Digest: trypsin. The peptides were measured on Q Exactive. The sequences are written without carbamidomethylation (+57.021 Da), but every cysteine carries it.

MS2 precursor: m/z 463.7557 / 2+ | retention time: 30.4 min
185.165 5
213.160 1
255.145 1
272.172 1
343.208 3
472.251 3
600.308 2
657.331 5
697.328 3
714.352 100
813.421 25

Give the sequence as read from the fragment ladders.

Since the precursor at m/z 463.7557 has charge 2+, its neutral mass is 925.497 Da.

Start at 19.018 (water plus a proton) and follow the y series from the C-terminus:
y2 272.172: +253.154 = a gap consistent with P + R
y3 343.208: +71.036 = A
y4 472.251: +129.043 = E
y5 600.308: +128.057 = Q
y6 657.331: +57.023 = G
y7 714.352: +57.021 = G
y8 813.421: +99.069 = V
Step from the last y ion to MH+: 113.08 = L/I

So far the sequence reads LVGGQEA<253.154>, with masses in place of the unread parts. Mass does not tell L from I, so L stands for either.

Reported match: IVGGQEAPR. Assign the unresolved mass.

253.154: PR, 253.154 by calculation
The whole peptide comes to 925.498 Da, against 925.497 measured.

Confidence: 0.99
Marked peaks:
m/z 185.165: a2
m/z 213.160: b2
m/z 255.145: y2-NH3
m/z 272.172: y2
m/z 343.208: y3
m/z 472.251: y4
m/z 600.308: y5
m/z 657.331: y6
m/z 697.328: y7-NH3
m/z 714.352: y7
m/z 813.421: y8